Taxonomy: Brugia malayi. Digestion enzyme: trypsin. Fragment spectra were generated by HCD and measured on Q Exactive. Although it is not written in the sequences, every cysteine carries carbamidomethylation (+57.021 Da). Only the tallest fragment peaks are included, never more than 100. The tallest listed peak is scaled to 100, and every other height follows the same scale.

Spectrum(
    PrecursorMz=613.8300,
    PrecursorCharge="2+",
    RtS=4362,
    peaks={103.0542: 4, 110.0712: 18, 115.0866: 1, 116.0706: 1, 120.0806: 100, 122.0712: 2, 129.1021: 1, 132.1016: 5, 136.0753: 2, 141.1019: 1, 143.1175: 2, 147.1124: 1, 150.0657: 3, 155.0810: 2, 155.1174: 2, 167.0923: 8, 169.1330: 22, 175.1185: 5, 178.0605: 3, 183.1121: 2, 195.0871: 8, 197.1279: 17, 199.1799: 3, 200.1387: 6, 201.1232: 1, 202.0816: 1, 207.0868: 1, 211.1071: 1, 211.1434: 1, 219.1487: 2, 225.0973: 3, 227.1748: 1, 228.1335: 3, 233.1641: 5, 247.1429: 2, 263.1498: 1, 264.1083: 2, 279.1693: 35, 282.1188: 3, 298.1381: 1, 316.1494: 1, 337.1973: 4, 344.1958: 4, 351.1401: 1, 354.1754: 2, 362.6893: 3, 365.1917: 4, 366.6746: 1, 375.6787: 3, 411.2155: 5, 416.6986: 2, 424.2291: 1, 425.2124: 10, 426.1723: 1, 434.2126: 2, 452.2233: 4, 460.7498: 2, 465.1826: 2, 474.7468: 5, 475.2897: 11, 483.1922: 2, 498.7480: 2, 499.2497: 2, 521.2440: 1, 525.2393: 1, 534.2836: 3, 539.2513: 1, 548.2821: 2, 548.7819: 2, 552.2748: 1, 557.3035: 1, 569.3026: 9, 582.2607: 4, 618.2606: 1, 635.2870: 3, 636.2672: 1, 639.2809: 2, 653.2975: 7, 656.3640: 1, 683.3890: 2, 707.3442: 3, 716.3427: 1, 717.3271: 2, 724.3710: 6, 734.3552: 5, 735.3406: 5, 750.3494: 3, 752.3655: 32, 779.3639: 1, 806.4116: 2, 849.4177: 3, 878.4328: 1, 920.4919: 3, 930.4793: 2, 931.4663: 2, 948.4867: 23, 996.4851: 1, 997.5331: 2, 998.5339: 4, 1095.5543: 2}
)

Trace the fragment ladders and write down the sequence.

At charge 2+, a precursor m/z of 613.8300 gives a neutral mass of 1225.645 Da.

From a start of water plus a proton (19.018), the y ions read from the C-terminal end:
y1 132.1016: +113.0838 = L/I
y2 279.1693: +147.0677 = F
y4 475.2897: +196.1204 = a gap that may be P + V (this step gives no order)
Last y ion to MH+: 751.36 = a stretch that the mass alone does not identify

b ions in order from the N-terminus, measured from a proton (1.007):
b 228.1335: +227.1262 = a gap that may be A + R, or L/I + N, or Q + V (this step gives no order)
b 365.1917: +137.0582 = H
b 452.2233: +87.0316 = S
b 539.2513: +87.0280 = S
b 653.2975: +114.0462 = N
b 752.3655: +99.0680 = V
b 849.4177: +97.0522 = P
b 948.4867: +99.0690 = V
b 1095.5543: +147.0676 = F
Last b -> MH+ - H2O (whole peptide): 113.09 = L/I

Partial sequence: <227.1262>HSSNVPVFL. L = Leu or Ile.

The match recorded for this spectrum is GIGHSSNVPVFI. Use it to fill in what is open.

Gap 227.1262 -> GIG (227.127)
Calculated mass 1225.646 Da; observed 1225.645 Da.

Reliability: 0.99
Ions assigned:
110.0712 → Imm-H
120.0806 → Imm-F
132.1016 → y1
143.1175 → a2
167.0923 → int GH-28
169.1330 → int VP-28
195.0871 → int GH
197.1279 → int VP
200.1387 → a3
202.0816 → int SN
207.0868 → int HS-18
219.1487 → int VF-28
225.0973 → int HS
228.1335 → b3
247.1429 → int VF
264.1083 → int GHS-18
279.1693 → y2
282.1188 → int GHS
337.1973 → a4
344.1958 → int PVF
365.1917 → b4
416.6986 → b9-17^2
424.2291 → a5
425.2124 → b9^2
426.1723 → int HSSN
434.2126 → b5-18
452.2233 → b5
474.7468 → b10^2
475.2897 → y4
521.2440 → b6-18
539.2513 → b6
548.2821 → b11^2
548.7819 → b11^2+i
635.2870 → b7-18
636.2672 → b7-17
653.2975 → b7
724.3710 → a8
734.3552 → b8-18
735.3406 → b8-17
752.3655 → b8
849.4177 → b9
920.4919 → a10
930.4793 → b10-18
931.4663 → b10-17
948.4867 → b10
1095.5543 → b11